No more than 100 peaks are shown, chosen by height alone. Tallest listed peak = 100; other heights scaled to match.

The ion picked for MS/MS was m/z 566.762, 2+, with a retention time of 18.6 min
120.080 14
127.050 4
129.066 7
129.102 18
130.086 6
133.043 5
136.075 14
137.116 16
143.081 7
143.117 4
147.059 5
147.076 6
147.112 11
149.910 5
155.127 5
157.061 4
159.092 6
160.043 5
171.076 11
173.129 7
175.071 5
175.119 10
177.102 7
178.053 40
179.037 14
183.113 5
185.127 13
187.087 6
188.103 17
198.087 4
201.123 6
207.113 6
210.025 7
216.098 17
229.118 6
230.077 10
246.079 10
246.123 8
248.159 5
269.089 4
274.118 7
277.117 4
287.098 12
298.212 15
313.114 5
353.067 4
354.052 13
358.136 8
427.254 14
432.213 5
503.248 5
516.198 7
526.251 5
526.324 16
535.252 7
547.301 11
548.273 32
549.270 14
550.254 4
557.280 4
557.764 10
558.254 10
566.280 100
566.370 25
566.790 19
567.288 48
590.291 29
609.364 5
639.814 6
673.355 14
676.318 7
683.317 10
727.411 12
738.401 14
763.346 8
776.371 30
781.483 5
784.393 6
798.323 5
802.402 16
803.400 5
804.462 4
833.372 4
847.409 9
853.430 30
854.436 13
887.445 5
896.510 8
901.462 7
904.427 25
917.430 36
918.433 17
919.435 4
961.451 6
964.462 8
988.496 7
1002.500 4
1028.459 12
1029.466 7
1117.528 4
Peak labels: 917.430 = y7, 853.430 = y7-CH4SO, 188.103 = a2, 918.433 = y7+i, 216.098 = b2, 802.402 = y6, 526.324 = y4, 298.212 = y2, 427.254 = y3, 738.401 = y6-CH4SO, 673.355 = y5, 854.436 = y7-CH4SO+i, 185.127 = y1, 558.254 = prec-NH3^2, 557.764 = prec-H2O^2, 784.393 = y6-H2O, 313.114 = b3-H2O, 609.364 = y5-CH4SO, 803.400 = y6+i, 198.087 = b2-H2O, 919.435 = y7+2i
Leading candidate: NTDEM[Oxidation]VELR[Label:13C(6)15N(4)] 0.99
Formula: C38[13C]6H75N9[15N]4O19S | Calculated monoisotopic mass: 1131.5106 Da | Intensity explained: 25% | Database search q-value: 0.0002 | Protein's organism: Homo sapiens | Precursor neutral mass: 1131.509 Da | Order not shown by the fragments: N1-T2

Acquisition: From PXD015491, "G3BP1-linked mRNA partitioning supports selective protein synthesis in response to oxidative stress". This one is from Homo sapiens. Recorded for this sample: strain: PC-3; material: cells; extract: streptavidin pull-down of APEX-biotinylated proteins; silac mix: light empty-vector APEX control and heavy APEX-G3BP1. The proteins had been digested by trypsin. Which instrument and fragmentation? Orbitrap Fusion Lumos and HCD.